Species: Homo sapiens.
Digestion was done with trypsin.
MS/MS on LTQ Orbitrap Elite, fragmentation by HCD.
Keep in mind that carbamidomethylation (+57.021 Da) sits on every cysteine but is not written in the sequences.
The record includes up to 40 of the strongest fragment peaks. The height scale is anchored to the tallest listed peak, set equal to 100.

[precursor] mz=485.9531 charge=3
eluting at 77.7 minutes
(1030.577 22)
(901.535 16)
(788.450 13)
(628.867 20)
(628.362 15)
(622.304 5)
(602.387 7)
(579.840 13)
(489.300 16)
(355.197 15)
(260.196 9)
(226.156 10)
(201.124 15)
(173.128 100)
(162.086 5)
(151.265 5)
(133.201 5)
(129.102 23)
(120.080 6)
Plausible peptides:
1. SLPKEIGELTQLK (prob. 99%)
Chemical formula: C65H114N16O21
Bond coverage: 8 of 12
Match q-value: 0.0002
Taxon: Homo sapiens
Precursor neutral mass: 1454.837 Da
Cleavage: one end was not made by the enzyme
Peaks accounted for: 129.102 y1-H2O | 173.128 a2 | 201.124 b2 | 226.156 internal PK | 260.196 y2 | 355.197 internal PKE | 489.300 y4 | 579.840 y10^2 | 602.387 y5 | 628.362 y11^2 | 628.867 y11^2+i | 788.450 y7 | 901.535 y8 | 1030.577 y9